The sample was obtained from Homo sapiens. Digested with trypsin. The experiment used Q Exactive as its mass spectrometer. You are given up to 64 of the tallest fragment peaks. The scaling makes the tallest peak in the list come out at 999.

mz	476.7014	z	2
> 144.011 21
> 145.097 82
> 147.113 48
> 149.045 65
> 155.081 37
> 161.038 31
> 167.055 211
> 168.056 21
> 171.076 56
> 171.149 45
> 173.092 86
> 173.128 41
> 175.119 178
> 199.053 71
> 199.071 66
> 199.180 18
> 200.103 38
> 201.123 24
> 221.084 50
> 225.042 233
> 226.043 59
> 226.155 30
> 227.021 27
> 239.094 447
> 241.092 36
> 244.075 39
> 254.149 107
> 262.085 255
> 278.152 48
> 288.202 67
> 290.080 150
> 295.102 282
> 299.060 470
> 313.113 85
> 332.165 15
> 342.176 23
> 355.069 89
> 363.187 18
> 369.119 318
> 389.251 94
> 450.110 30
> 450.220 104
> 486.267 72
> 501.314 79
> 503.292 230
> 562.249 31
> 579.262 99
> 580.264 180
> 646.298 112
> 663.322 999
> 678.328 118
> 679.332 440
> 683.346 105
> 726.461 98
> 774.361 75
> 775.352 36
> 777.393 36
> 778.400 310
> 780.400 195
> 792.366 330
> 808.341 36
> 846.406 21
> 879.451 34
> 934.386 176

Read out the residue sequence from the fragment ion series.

Precursor m/z 476.7014 at 2+ works out to 951.388 Da neutral mass.

Here is the y series, read from the C-terminus and starting from water plus a proton (19.018):
y1 175.119: +156.101 = R
y2 288.202: +113.083 = L/I
y3 389.251: +101.049 = T
y4 503.292: +114.041 = N
y5 663.322: +160.030 = C(+57.02)
y6 792.366: +129.044 = E
The last y ion falls 160.03 short of MH+, which corresponds to C(+57.02)

For the b series, read from the N-terminus and start from a proton (1.007):
b2 290.080: +289.073 = possibly C(+57.02) + E (order not shown)
b3 450.110: +160.030 = C(+57.02)

Calculated mass 951.390 Da; matched peptide C(cam)EC(cam)NTIR. The masses do not tell L from I, so that choice is not read from the ladders.

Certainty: 0.99
Peak identities: y1+ 175.119 | a2+ 262.085 | y2+ 288.202 | b2+ 290.080 | y5++ 332.165 | y3+ 389.251 | b3+ 450.110 | y4-NH3+ 486.267 | y4+ 503.292 | y5-NH3+ 646.298 | y5+ 663.322 | y6-H2O+ 774.361 | y6+ 792.366